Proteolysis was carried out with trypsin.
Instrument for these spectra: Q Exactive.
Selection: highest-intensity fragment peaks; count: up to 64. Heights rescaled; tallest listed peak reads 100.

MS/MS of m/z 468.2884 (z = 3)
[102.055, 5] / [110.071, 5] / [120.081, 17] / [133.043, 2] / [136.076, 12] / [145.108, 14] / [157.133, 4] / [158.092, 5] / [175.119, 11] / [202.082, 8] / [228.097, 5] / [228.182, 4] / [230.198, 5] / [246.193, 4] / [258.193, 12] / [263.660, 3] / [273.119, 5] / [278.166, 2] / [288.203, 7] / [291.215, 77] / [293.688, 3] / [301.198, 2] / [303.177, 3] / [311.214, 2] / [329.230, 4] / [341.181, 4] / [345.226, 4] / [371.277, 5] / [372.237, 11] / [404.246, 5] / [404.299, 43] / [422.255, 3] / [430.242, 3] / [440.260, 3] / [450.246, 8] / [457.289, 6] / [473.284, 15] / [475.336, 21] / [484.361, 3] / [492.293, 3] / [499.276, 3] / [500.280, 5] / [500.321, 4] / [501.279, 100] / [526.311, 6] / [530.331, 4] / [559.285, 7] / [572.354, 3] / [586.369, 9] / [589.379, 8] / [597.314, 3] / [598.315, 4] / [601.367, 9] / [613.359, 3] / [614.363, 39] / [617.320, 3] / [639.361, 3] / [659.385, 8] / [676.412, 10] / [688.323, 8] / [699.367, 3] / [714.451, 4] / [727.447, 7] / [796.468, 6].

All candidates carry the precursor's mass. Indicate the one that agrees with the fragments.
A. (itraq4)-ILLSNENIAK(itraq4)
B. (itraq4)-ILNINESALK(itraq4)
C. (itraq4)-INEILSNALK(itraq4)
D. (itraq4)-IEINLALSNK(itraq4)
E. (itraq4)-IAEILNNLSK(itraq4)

Pick C, (itraq4)-INEILSNALK(itraq4).

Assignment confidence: 99%
Labelled peaks: Imm-E 102.06 | cleaved tag 145.11 | internal SN 202.08 | a1+ 230.20 | b1+ 258.19 | internal SNA 273.12 | y1+ 291.22 | b2+ 372.24 | y2+ 404.30 | a3+ 473.28 | y3+ 475.34 | b3+ 501.28 | y4-NH3+ 572.35 | a4+ 586.37 | y4+ 589.38 | b4+ 614.36 | y5-NH3+ 659.39 | y5+ 676.41 | b5+ 727.45 | b6-H2O+ 796.47